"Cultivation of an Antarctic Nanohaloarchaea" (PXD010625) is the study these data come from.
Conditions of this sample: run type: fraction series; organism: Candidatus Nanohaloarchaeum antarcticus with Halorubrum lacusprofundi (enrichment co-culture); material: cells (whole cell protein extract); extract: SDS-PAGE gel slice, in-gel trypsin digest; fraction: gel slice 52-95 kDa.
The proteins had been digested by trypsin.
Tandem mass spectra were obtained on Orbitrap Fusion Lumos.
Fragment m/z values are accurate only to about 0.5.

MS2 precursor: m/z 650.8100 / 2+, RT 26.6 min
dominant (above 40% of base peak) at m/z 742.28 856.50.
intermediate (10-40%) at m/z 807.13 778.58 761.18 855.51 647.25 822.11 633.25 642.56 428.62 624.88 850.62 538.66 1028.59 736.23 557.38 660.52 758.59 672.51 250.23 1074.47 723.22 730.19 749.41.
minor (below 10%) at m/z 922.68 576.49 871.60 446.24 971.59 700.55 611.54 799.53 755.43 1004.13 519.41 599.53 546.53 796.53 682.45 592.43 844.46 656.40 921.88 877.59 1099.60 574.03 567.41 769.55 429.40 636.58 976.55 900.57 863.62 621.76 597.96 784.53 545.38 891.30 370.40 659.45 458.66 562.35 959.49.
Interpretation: SDAGDPVNGLEAR
Confidence: 0.90
PTMs: none
Error: -0.0 ppm
What each peak is: {"y8^2+": 428.62, "b5": 446.24, "y5": 545.38, "y6": 659.45, "y7": 758.59, "b9-NH3": 796.53, "y8": 855.51}